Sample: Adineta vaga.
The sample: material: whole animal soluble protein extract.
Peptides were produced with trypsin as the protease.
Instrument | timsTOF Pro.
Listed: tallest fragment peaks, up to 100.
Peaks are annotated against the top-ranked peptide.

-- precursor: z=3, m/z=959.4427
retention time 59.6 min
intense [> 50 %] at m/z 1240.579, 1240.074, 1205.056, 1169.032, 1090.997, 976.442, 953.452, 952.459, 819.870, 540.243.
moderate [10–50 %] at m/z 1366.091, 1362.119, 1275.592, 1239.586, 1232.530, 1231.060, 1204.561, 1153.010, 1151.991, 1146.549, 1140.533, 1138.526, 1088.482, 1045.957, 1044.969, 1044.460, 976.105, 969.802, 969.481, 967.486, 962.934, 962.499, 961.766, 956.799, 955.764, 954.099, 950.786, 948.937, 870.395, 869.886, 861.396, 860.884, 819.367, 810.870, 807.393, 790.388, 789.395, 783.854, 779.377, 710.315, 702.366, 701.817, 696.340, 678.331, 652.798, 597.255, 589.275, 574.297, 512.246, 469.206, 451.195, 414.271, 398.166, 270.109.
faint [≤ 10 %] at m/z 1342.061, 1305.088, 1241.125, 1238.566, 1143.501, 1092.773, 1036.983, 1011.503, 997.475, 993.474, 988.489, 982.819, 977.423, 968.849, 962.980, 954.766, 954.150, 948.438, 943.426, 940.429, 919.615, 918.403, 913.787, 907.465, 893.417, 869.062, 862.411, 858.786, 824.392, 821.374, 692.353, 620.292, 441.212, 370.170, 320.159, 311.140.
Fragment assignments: b3 at 270.109 | FAT internal at 320.159 | a5 at 370.170 | b5 at 398.166 | y4 at 414.271 | a6 at 441.212 | b6-H2O at 451.195 | b6 at 469.206 | a7 at 512.246 | b7 at 540.243 | y5 at 574.297 | b8 at 597.255 | y10 2+ at 620.292 | b15 2+ at 652.798 | b9-H2O at 678.331 | b9 at 696.340 | y6 at 702.366 | b16 2+ at 710.315 | b17 2+ at 783.854 | y7 at 789.395 | b18-NH3 2+ at 810.870 | b18 2+ at 819.367 | b18 2+ isotope at 819.870 | b11 at 824.392 | b19-H2O 2+ at 860.884 | b19-NH3 2+ at 861.396 | b19 2+ at 869.886 | y27 3+ at 940.429 | b12 at 952.459 | prec-H2O 3+ at 953.452 | b20 2+ at 962.934 | b21 2+ at 1044.460 | b21 2+ isotope at 1044.969 | y19 2+ at 1090.997 | y9 at 1138.526 | y20 2+ at 1140.533 | b23-NH3 2+ at 1143.501 | b23 2+ at 1151.991 | y21 2+ at 1169.032 | y22 2+ at 1204.561 | y23-H2O 2+ at 1231.060 | y10 at 1239.586 | y23 2+ at 1240.074 | y23 2+ isotope at 1240.579 | y24 2+ at 1275.592
Shortlist:
1. GPN[+0.9840]GAAAGVGAQHSQDFATWYSQC[+57.0215]PGLK	fairly confident
Mods: deamidation on N3 and carbamidomethylation on C24; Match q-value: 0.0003; Residues the ladder does not order: P2-N3, G10-A11, H13-Q15, P25-K28